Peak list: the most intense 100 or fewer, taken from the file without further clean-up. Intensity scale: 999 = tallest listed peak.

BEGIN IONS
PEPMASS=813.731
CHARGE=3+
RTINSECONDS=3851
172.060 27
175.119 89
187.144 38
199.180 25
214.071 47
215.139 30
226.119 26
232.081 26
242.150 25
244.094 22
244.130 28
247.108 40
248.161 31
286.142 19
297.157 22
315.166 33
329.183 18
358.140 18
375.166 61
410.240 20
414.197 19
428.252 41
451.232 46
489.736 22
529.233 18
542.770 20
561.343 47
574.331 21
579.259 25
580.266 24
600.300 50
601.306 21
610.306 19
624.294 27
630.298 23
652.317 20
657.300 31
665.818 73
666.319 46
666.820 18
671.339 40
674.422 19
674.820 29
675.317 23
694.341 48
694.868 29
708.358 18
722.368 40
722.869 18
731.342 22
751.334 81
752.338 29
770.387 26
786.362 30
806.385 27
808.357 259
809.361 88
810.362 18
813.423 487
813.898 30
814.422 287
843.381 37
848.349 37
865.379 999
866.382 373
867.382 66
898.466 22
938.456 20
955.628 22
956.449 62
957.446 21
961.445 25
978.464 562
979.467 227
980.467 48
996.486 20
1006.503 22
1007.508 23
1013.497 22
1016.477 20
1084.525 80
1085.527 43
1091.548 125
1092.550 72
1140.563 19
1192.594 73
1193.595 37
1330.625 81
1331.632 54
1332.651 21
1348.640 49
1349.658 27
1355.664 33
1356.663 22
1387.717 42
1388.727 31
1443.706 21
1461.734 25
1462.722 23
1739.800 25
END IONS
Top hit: ADKIGDAN[+0.9840]GIQYTILGGGNEFER
ID confidence: 99%
Calculated mass: 2438.1714 Da; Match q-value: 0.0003; Protein match: Amidohydrolase (CJ263_00945, A0A223V0Q2)
Explained peaks: y8 (865.379); y9 (978.464); y8 isotope (866.382); y7 (808.357); y9 isotope (979.467); y10 (1091.548); y1 (175.119); y7 isotope (809.361); y6 (751.334); b13-H2O (1330.625); b11 (1084.525); y11 (1192.594); b13-H2O++ (665.818); y10 isotope (1092.550); y8 2nd isotope (867.382); b13-H2O isotope (1331.632); b6 (600.300); b13 (1348.640); y9 2nd isotope (980.467); y3 (451.232); b13-H2O++ isotope (666.319); b11 isotope (1085.527); b4 (428.252); b7 (671.339); b14-H2O++ (722.368); int. TI-CO (187.144); y8-NH3 (848.349); b9 (843.381); y11 isotope (1193.595); y12 (1355.664); b3 (315.166); int. TI (215.139); b8 (786.362); b13++ (674.820); y6 isotope (752.338); int. DK (244.130); b12++ (624.294); y3++ (226.119); y9-NH3 (961.445); b14 (1461.734); int. IQ (242.150); b13++ isotope (675.317); b3-H2O (297.157); int. NE (244.094); y12 isotope (1356.663); y9++ (489.736); b6 isotope (601.306); b14-H2O (1443.706); b11++ (542.770); b4-H2O (410.240); b10-H2O (938.456); int. IGD (286.142); int. N[+0.9840]GIQ (414.197); y7 2nd isotope (810.362); b14-H2O++ isotope (722.869); b13-H2O++ 2nd isotope (666.820)

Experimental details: Organism: Maribacter sp. MAR_2009_72. The sample: strain: MAR_2009_72 (DSM 29384); material: cells; medium: HaHa_100V with 0.3 g/L casamino acids; treatment: galactose; dose: 2 g/L; time: harvest at OD600 0.25. Protease used: trypsin. These are HCD spectra acquired on Q Exactive HF.